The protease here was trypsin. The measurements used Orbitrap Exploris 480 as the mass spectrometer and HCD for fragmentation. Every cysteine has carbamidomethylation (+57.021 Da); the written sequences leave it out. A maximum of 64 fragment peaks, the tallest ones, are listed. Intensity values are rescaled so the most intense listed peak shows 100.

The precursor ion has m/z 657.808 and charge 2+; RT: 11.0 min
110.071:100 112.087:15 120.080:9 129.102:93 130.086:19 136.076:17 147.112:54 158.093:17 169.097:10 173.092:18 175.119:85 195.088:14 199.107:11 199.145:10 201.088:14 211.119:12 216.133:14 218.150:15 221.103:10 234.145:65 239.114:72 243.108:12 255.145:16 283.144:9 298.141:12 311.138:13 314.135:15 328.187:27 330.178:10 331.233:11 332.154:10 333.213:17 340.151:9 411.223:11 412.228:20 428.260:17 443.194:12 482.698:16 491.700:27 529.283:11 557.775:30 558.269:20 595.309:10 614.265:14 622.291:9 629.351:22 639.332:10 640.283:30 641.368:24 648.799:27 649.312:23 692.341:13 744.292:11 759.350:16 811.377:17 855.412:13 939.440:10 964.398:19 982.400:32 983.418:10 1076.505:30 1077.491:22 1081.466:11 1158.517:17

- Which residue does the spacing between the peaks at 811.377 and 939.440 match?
  Delta = 128.063; match: glutamine (Q) (residue mass 128.059).

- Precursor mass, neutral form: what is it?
  1313.601 Da. Working: subtract the proton mass 1.00728 from the m/z, then multiply by 2.

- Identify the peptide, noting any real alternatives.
  1. HTHQSEFDVSK: 99%

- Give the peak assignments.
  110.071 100 imm(H)
112.087 15 unassigned
120.080 9 imm(F)
129.102 93 y1-H2O
130.086 19 y1-NH3
136.076 17 unassigned
147.112 54 y1
158.093 17 unassigned
169.097 10 unassigned
173.092 18 unassigned
175.119 85 unassigned
195.088 14 unassigned
199.107 11 unassigned
199.145 10 unassigned
201.088 14 unassigned
211.119 12 a2
216.133 14 y2-H2O
218.150 15 unassigned
221.103 10 b2-H2O
234.145 65 y2
239.114 72 b2
243.108 12 unassigned
255.145 16 unassigned
283.144 9 unassigned
298.141 12 unassigned
311.138 13 unassigned
314.135 15 unassigned
328.187 27 unassigned
330.178 10 unassigned
331.233 11 unassigned
332.154 10 unassigned
333.213 17 y3
340.151 9 unassigned
411.223 11 unassigned
412.228 20 unassigned
428.260 17 unassigned
443.194 12 unassigned
482.698 16 b8-H2O²⁺
491.700 27 b8²⁺
529.283 11 unassigned
557.775 30 unassigned
558.269 20 unassigned
595.309 10 y5
614.265 14 unassigned
622.291 9 unassigned
629.351 22 unassigned
639.332 10 unassigned
640.283 30 unassigned
641.368 24 unassigned
648.799 27 prec-H2O²⁺
649.312 23 unassigned
692.341 13 unassigned
744.292 11 unassigned
759.350 16 unassigned
811.377 17 y7
855.412 13 unassigned
939.440 10 y8
964.398 19 b8-H2O
982.400 32 b8
983.418 10 unassigned
1076.505 30 y9
1077.491 22 unassigned
1081.466 11 b9
1158.517 17 unassigned

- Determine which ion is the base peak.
  That's imm(H) at m/z 110.071, in other words the immonium ion of histidine.

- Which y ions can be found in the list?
  y1, y2, y3, y5, y7, y8 and y9.

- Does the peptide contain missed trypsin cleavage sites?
  None present.

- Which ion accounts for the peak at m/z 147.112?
  The annotation at m/z 147.112 is y1, which stands for the last residue (K), charge 1+.